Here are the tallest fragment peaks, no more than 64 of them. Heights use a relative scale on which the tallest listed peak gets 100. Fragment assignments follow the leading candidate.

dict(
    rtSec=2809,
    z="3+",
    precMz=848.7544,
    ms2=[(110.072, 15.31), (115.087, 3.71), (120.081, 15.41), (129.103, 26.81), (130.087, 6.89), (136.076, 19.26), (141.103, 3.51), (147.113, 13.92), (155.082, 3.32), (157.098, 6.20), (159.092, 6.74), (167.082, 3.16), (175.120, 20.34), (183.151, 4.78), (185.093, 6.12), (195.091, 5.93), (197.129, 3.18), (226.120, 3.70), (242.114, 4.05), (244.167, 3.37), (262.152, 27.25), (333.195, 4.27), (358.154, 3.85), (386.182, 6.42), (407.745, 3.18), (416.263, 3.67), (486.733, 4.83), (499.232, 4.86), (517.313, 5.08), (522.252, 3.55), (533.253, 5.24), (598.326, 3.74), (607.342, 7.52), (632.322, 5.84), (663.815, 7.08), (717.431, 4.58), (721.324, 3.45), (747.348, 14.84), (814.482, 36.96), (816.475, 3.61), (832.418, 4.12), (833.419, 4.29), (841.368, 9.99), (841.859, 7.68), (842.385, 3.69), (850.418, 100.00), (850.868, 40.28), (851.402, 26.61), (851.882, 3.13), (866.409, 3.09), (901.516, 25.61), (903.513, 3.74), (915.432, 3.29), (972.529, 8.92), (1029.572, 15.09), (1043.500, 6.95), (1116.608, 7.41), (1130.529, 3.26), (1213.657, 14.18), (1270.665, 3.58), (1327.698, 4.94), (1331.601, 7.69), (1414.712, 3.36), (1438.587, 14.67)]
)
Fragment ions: Imm-H = 110.072 | Imm-F = 120.081 | y1 = 175.120 | int(PAG) = 226.120 | int(GPS) = 242.114 | b3 = 386.182 | y8^2 = 407.745 | y4 = 416.263 | b9^2 = 486.733 | int(HFVD) = 499.232 | y5 = 517.313 | b10^2 = 522.252 | b4 = 533.253 | y13-H2O^2 = 598.326 | b5 = 632.322 | y7 = 717.431 | b6 = 747.348 | y8 = 814.482 | y9 = 901.516 | b8 = 915.432 | y11 = 1029.572 | b10 = 1043.500 | y12 = 1116.608 | b11 = 1130.529 | y13 = 1213.657 | y14 = 1270.665 | y15 = 1327.698 | b14 = 1331.601
Top hit: FTHFVDPAGASSGGPSGASPSLTGLAR
Assignment confidence: confident
Competing matches: none found
Modified residues: none
Molecular formula: C111H170N32O37
Calculated monoisotopic mass: 2543.2405 Da
Mass error: +0.4 ppm

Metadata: The peptides result from digestion with trypsin. Peptide fragmentation: HCD.